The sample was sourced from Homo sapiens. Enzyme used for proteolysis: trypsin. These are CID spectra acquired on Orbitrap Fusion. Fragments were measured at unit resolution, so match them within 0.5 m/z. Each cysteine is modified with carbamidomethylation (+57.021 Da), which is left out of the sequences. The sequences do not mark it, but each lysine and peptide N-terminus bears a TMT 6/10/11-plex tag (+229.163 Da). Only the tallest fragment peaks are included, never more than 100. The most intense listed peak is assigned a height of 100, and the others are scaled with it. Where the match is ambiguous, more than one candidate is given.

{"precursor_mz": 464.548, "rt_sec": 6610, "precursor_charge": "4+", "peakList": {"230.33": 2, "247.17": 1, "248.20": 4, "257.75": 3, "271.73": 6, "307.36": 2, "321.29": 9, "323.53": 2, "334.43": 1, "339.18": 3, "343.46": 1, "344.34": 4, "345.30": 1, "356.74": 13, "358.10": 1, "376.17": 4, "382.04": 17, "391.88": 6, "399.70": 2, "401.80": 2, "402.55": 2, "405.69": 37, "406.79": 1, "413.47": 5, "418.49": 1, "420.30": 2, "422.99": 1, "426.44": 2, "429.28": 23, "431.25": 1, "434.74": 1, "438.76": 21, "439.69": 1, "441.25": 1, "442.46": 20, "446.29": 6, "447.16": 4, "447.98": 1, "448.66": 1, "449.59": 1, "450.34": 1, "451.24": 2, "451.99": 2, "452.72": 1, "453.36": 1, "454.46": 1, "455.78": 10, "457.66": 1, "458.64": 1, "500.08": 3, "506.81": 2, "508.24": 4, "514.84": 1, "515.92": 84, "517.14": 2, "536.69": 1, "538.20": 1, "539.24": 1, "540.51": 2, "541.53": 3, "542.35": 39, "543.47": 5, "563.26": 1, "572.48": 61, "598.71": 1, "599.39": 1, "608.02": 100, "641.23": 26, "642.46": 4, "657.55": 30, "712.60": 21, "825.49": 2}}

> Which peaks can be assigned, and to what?
391.88 [y4^2+] | 442.46 [y5^2+] | 515.92 [y6^2+] | 572.48 [y7^2+] | 382.04 [y7^3+] | 608.02 [y8^2+] | 405.69 [y8^3+] | 657.55 [y9^2+] | 438.76 [y9^3+] | 429.28 [b2] | 542.35 [b3] | 641.23 [b4] | 321.29 [b4^2+] | 712.60 [b5] | 356.74 [b5^2+] | 413.47 [b6^2+] | 543.47 [b3 isotope]

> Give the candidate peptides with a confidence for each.
QALVAIFTHLRK (confidence 0.99)